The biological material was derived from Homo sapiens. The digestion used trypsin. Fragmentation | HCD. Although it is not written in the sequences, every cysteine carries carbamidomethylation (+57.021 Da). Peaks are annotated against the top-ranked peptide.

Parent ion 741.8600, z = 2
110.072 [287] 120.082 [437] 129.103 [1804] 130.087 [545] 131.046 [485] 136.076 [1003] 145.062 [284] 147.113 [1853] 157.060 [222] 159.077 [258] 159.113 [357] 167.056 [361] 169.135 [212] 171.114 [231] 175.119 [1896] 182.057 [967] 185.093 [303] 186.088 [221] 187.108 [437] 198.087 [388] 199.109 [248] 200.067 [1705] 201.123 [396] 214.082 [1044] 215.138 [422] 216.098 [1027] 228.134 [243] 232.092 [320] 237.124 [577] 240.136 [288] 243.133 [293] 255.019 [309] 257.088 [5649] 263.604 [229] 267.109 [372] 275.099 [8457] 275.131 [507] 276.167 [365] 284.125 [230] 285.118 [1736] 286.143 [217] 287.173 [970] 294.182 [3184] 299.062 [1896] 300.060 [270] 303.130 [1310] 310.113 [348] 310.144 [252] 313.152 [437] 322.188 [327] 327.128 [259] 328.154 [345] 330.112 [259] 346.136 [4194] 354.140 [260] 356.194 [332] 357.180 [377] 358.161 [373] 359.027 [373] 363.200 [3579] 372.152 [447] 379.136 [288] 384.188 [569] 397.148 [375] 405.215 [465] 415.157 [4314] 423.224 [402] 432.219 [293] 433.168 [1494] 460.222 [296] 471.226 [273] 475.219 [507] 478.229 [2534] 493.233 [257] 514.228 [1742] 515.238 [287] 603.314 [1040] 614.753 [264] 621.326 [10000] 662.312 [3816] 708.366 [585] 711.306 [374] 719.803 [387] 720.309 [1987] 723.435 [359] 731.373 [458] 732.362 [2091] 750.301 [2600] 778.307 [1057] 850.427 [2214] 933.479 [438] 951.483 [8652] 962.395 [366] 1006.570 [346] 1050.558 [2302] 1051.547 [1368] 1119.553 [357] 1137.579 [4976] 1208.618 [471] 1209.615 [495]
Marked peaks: 147.113 (y1 +K); 294.182 (y2 +F); 423.224 (y3 +E); 621.326 (y5 +PT); 850.427 (y7 +TQ); 951.483 (y8 +T); 1050.558 (y9 +V); 1137.579 (y10 +S); 1208.618 (y11 +A); 131.046 (b1 +[Carbamyl]-S); 275.099 (b3 +SG); 346.136 (b4 +A); 433.168 (b5 +S); 129.103 (y1-H2O); 130.087 (y1-NH3); 405.215 (y3-H2O); 603.314 (y5-H2O); 731.373 (y6-H2O); 732.362 (y6-NH3); 200.067 (b2-H2O); 257.088 (b3-H2O); 415.157 (b5-H2O); 514.228 (b6-H2O); 145.062 (internal SG); 159.077 (internal AS); 159.113 (internal SV-CO); 171.114 (internal PT-CO); 187.108 (internal SV); 198.087 (internal SGA-H2O); 199.109 (internal PT); 201.123 (internal VT); 216.098 (internal SGA); 303.130 (internal SGAS); 328.154 (internal PTE); 475.219 (internal PTEF); 120.082 (Imm-F); 1209.615 (y11 M+1)
Proposed peptide: [Carbamyl]-SSGASVTTQPTEFK
Estimated confidence: firm, 99%
Mods: carbamylation on the N-terminus
Mass error: +3.8 ppm
Share of listed intensity explained: 64%
Cleavages seen: 10 of 13
Source protein: Polymerase delta-interacting protein 3 (POLDIP3, Q9BY77)
Position in protein: 405-418
Neutral mass: 1481.705 Da
Stretches of unproven order: S2-G3, T8-Q9, P10-T11